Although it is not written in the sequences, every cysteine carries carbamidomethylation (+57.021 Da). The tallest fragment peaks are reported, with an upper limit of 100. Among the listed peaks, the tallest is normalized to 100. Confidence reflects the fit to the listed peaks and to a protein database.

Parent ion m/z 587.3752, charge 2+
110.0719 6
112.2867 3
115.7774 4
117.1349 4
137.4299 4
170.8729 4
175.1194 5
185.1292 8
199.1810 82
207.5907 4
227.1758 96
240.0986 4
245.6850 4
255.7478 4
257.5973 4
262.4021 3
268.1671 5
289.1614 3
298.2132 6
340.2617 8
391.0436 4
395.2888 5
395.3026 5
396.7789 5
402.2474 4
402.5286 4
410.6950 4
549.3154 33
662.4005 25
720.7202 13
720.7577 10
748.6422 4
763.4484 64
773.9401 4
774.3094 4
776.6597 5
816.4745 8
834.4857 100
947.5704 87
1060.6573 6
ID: LLIATIFLNR (high)
PTMs: none | Cleavages seen: 9 of 9 | Source protein: Methyl-CpG-binding domain protein 4 (MBD4, O95243) | Species: Homo sapiens | Precursor neutral mass: 1172.736 Da
Assigned peaks: 175.12: y1 | 185.13: internal IA | 199.18: a2 | 227.18: b2 | 289.16: y2 | 298.21: internal LIA | 340.26: b3 | 402.25: y3 | 549.32: y4 | 662.40: y5 | 763.45: y6 | 816.47: y7-H2O | 834.49: y7 | 947.57: y8 | 1060.66: y9

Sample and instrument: The sample was sourced from Homo sapiens. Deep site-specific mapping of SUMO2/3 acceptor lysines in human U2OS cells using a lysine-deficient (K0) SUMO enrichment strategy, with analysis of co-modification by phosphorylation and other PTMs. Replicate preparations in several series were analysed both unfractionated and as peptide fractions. The enzyme used for digestion was trypsin. The fragmentation method was HCD.